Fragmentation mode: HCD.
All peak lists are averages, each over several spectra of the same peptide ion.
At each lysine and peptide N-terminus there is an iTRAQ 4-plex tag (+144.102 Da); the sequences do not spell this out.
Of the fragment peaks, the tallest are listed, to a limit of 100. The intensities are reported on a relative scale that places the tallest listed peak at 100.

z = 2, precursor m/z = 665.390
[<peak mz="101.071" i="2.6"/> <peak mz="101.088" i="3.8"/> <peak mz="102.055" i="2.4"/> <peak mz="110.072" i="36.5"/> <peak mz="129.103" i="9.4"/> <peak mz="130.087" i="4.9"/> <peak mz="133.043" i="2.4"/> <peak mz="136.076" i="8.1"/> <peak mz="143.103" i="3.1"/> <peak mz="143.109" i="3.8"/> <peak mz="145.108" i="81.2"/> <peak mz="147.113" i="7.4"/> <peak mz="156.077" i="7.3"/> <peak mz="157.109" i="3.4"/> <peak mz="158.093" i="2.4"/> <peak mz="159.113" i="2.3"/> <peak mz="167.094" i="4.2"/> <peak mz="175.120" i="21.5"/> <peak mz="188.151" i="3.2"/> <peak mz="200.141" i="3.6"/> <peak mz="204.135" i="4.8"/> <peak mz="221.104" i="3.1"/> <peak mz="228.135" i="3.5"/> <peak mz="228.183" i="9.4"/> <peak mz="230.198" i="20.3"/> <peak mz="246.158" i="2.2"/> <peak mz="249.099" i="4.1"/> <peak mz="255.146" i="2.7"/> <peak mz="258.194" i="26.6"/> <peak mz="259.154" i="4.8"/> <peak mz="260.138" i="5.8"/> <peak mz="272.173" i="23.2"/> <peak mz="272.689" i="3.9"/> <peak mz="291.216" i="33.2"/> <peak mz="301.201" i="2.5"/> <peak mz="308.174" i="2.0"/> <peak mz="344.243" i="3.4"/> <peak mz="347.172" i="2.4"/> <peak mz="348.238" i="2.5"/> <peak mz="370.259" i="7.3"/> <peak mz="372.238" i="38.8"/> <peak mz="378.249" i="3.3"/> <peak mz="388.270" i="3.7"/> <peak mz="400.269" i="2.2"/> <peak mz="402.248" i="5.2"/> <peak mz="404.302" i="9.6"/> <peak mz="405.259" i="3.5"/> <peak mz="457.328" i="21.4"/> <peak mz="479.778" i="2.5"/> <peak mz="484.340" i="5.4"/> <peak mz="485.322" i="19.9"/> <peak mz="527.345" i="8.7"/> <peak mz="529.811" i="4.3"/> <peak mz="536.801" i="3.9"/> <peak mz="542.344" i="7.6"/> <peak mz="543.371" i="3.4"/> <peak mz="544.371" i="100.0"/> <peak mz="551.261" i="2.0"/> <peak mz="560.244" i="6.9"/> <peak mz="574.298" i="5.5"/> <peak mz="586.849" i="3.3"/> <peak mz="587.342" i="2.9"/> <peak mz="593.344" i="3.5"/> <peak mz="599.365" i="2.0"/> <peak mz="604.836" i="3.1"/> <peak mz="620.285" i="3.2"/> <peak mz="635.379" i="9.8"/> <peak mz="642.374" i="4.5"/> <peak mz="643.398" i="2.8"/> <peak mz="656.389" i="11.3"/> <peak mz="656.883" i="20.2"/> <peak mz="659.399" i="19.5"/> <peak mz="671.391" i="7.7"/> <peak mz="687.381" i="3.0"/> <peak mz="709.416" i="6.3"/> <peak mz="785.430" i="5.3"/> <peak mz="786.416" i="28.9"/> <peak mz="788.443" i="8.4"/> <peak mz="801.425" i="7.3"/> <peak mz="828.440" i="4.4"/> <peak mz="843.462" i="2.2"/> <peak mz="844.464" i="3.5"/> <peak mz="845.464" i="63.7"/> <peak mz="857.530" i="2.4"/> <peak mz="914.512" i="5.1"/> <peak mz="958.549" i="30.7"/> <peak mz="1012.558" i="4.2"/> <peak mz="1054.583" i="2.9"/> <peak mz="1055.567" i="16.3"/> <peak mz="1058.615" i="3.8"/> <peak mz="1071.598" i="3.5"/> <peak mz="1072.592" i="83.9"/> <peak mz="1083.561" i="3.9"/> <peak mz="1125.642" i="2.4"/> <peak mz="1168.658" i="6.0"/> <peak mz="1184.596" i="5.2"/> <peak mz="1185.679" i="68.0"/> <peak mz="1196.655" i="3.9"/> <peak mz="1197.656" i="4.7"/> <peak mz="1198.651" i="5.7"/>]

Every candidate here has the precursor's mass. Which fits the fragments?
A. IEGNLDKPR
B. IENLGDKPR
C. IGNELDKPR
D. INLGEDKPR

D

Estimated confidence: 99%
Fragment annotation: [(544.371, "y3"), (1072.592, "y8"), (145.108, "whole tag"), (845.464, "y6"), (372.238, "b2"), (958.549, "y7"), (786.416, "b6"), (258.194, "b1"), (272.173, "y2"), (175.120, "y1"), (457.328, "a3"), (230.198, "a1"), (656.883, "prec-NH3²⁺"), (485.322, "b3"), (659.399, "y4"), (1055.567, "y8-NH3"), (656.389, "prec-H2O²⁺"), (527.345, "y3-NH3"), (788.443, "y5"), (671.391, "b5"), (542.344, "b4"), (370.259, "int. KP"), (574.298, "int. GEDK"), (642.374, "y4-NH3"), (828.440, "y6-NH3"), (529.811, "b7²⁺"), (536.801, "y8²⁺"), (1058.615, "b7"), (200.141, "int. NL-CO"), (228.135, "int. NL"), (344.243, "a2"), (157.109, "y1-H2O"), (1054.583, "y8-H2O"), (643.398, "a5"), (255.146, "y2-NH3"), (479.778, "y7²⁺"), (158.093, "y1-NH3"), (102.055, "E immonium")]